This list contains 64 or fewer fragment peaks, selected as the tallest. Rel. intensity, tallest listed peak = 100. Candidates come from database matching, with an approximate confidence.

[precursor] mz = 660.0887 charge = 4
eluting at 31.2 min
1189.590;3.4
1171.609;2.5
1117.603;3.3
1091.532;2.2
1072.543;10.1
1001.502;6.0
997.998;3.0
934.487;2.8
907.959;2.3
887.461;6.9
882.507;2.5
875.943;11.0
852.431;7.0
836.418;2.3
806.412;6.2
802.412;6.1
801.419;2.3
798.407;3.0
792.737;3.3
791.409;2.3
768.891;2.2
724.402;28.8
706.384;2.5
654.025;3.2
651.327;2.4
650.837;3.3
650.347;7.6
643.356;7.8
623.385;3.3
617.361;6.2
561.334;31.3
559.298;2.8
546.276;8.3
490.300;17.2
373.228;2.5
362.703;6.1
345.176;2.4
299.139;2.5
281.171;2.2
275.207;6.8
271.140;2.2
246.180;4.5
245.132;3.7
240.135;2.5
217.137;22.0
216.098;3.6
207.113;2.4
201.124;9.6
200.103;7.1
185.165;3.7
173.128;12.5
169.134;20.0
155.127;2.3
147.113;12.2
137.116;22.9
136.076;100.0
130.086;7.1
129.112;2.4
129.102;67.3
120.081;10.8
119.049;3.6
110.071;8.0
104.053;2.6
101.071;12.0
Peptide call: IMKAQAYQTGKDISTNYYASQKK (confident, 99%)
Calculated monoisotopic mass: 2636.3268 Da
Protein: Endoplasmin (HSP90B1, P14625)
Residues: 661-683
Organism: Homo sapiens
Fragment ions:
Imm-Q 101.071
Imm-M 104.053
y1-H2O 129.102
y1-NH3 130.086
Imm-Y 136.076
y1 147.113
internal IS-CO 173.128
internal AQ 200.103
internal IS 201.124
internal TN 216.098
a2 217.137
b2 245.132
internal AQA 271.140
y2 275.207
y5(2+) 281.171
y6(2+) 362.703
b3 373.228
y4 490.300
b15(3+) 546.276
y5 561.334
b6 643.356
y6-H2O 706.384
y6 724.402
y21(3+) 798.407
b7 806.412
y15(2+) 852.431
b16(2+) 875.943
y7 887.461
y16-NH3(2+) 907.959
b8 934.487
y17(2+) 997.998
y8 1001.502
y10 1189.590

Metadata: The sample is from Homo sapiens. The sample was digested using trypsin. These are HCD spectra.